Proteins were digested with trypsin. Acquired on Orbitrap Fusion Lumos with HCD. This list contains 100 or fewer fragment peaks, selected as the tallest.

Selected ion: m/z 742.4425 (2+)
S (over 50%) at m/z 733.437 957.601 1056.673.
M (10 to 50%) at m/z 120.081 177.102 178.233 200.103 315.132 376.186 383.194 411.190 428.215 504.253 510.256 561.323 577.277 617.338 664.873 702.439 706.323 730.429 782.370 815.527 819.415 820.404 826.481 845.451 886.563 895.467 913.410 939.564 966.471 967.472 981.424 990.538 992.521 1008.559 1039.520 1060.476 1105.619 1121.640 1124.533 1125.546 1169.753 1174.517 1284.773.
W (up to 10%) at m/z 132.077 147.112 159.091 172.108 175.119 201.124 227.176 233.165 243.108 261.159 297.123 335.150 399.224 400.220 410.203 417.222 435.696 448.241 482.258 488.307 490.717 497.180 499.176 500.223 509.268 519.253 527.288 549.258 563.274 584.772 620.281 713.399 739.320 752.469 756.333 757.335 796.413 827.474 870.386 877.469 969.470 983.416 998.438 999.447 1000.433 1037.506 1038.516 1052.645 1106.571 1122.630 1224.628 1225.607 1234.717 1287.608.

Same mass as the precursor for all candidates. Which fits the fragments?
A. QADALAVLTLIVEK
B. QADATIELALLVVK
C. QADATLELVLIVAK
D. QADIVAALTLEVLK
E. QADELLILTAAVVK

Option D.

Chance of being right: 0.99
Peak annotations: {"y9": 957.60, "y10": 1056.67, "precursor-H2O^2": 733.44, "y8": 886.56, "y12": 1284.77, "b3": 315.13, "y6": 702.44, "y7": 815.53, "b4-NH3": 411.19, "b4": 428.22, "b5-NH3": 510.26, "b2": 200.10, "y11": 1169.75, "a2": 172.11, "b4-H2O": 410.20, "y4": 488.31, "y1": 147.11, "a4": 400.22, "b3-H2O": 297.12, "b5": 527.29, "int ADIV": 399.22, "b5-H2O": 509.27}
Probably co-isolated: QPAGC(cam)LENQVSAFLEEIC(cam)R (3+), giving y1 175.12, y2 335.15, y4 577.28, y5 706.32, b7 756.33, b8 870.39, y7 966.47, b9 998.44, y8 1037.51